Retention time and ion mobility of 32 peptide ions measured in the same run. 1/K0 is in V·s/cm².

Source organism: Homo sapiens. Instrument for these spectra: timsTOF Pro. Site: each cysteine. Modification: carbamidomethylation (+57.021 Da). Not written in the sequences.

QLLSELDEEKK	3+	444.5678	38.0	0.764
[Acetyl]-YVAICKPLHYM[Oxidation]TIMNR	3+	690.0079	76.6	0.955
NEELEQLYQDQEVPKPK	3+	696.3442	51.8	0.955
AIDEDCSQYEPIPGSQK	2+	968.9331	44.0	1.135
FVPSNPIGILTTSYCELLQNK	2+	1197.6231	106.1	1.316
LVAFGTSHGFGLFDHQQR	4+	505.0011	60.7	0.842
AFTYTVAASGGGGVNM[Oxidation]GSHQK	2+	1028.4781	35.5	1.344
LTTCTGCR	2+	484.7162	12.1	0.819
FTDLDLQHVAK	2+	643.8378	45.5	0.996
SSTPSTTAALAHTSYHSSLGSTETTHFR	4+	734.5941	41.4	0.995
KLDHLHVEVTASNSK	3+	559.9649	25.0	0.867
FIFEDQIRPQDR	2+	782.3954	53.2	1.039
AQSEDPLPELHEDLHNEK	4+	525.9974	44.3	0.826
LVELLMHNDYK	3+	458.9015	51.8	0.800
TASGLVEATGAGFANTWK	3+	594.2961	66.5	0.939
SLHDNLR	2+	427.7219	9.4	0.799
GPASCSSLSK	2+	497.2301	14.5	0.819
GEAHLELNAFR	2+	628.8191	44.3	0.951
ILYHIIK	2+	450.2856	36.0	0.833
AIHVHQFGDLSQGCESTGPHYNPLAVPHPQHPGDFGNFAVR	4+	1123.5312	62.7	1.057
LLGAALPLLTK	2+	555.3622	77.1	0.880
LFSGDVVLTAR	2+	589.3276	58.0	0.917
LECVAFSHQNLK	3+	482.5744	36.9	0.818
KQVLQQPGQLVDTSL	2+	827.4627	60.3	1.090
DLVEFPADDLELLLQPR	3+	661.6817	89.5	0.900
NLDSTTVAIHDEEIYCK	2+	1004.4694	50.1	1.190
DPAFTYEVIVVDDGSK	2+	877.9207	75.9	1.103
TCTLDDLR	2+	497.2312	35.2	0.855
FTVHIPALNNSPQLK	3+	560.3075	63.7	0.795
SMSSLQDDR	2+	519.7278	22.0	0.855
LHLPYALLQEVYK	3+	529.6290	78.2	0.809
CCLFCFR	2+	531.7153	57.6	0.884